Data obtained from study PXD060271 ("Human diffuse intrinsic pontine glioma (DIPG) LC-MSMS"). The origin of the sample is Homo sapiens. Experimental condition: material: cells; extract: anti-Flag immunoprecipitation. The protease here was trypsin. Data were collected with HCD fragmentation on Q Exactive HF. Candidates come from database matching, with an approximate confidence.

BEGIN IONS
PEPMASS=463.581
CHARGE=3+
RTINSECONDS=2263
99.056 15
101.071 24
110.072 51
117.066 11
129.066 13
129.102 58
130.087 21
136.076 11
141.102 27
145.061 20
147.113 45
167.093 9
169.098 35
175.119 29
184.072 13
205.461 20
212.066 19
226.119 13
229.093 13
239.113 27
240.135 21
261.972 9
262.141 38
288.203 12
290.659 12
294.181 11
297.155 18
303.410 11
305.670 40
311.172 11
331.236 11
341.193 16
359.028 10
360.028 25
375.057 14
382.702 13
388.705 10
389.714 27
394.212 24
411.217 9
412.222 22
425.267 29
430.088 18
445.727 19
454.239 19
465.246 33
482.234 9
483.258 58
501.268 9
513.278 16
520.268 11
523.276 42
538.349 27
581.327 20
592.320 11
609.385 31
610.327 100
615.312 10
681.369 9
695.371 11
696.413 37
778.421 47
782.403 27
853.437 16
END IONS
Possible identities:
  GAPAAATAPAPTAH(cam)K (prob. 75%)
Interpreted peaks: y1 +K 147.113, y2 +H(cam) 341.193, y4 +TA 513.278, y5 +P 610.327, y5++ 305.670, y6 +A 681.369, y7 +P 778.421, y7++ 389.714, b2 +GA 129.066, b3 +P 226.119, b4 +A 297.155, y1-H2O 129.102, y1-NH3 130.087, y5-H2O 592.320, a2 101.071, internal-APA 240.135, internal-APAA 311.172, internal-PAAAT 412.222, internal-PAAATA 483.258, Imm-H 110.072